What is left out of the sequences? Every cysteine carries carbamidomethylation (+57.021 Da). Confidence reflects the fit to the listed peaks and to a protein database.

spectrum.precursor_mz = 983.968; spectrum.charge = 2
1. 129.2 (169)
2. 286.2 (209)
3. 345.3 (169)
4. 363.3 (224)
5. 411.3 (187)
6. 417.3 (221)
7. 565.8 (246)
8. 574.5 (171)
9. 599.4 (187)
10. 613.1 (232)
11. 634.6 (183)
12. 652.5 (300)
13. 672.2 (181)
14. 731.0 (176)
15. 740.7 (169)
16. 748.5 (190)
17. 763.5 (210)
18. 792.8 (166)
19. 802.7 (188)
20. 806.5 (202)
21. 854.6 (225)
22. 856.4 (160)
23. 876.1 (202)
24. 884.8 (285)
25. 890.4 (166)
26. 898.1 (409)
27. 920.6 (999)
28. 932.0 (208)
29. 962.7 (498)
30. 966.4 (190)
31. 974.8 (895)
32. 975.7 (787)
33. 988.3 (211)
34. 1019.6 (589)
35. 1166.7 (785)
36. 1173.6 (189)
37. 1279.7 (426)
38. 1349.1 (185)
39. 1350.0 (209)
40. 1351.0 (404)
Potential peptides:
1. [+43.0058]-EKQSTAIFVGGGDMAAGER [25%]
Observed mass: 1965.921 Da
Explained peaks: 634.6 -> y6; 806.5 -> y8; 920.6 -> y10; 1019.6 -> y11; 1166.7 -> y12; 1279.7 -> y13; 1351.0 -> y14; 898.1 -> y18++; 286.2 -> y2-H2O; 411.3 -> b3-H2O; 599.4 -> b5-H2O; 974.8 -> parent-H2O++

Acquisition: The sample comes from Methylorubrum extorquens PA1. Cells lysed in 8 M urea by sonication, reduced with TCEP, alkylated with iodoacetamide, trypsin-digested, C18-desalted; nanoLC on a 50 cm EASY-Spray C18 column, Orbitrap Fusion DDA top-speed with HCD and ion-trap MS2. The sample: strain: PA1; material: bacterial cells. Enzyme used for proteolysis: trypsin. Acquired on Orbitrap Fusion with HCD. Fragments were measured at unit resolution, so match them within 0.5 m/z.